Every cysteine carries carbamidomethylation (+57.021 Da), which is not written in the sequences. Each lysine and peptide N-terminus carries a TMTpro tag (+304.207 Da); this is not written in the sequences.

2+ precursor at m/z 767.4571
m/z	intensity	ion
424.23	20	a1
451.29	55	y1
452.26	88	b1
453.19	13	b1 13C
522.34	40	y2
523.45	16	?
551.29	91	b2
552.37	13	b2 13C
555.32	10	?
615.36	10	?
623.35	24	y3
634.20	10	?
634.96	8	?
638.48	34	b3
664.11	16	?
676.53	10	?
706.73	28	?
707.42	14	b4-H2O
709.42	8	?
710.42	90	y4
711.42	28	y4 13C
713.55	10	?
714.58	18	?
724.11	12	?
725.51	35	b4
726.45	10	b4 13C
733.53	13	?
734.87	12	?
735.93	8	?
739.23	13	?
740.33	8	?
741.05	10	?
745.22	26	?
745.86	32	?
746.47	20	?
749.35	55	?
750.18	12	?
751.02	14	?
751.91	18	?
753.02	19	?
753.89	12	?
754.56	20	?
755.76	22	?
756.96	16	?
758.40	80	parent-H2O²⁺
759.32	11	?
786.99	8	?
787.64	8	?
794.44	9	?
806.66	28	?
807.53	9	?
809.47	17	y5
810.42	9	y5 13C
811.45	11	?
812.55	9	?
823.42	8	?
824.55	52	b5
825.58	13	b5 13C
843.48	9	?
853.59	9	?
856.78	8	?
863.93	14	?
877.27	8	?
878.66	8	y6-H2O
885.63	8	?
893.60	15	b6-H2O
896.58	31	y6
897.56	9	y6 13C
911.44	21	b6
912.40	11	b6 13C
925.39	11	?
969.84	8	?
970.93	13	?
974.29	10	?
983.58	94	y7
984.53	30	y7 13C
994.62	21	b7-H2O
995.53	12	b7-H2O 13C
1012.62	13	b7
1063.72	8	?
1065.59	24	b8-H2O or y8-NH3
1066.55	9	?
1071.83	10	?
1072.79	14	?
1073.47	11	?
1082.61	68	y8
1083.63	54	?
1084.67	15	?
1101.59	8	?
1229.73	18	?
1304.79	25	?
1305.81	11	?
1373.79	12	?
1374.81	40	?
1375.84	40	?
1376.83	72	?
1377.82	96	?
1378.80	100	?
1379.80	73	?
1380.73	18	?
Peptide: FVSSVSTAK (99%)
Share of listed intensity explained: 45%
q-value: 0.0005
From protein: CDK5 regulatory subunit-associated protein 2 (CDK5RAP2, Q96SN8)
Species: Homo sapiens
Residues the ladder does not order: none

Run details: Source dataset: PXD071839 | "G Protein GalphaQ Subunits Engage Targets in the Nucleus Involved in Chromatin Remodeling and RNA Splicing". The sample under study is from Homo sapiens. Digest: trypsin. Acquisition details: instrument Orbitrap Fusion, fragmentation CID. The fragment scans are low resolution (about ±0.5 m/z).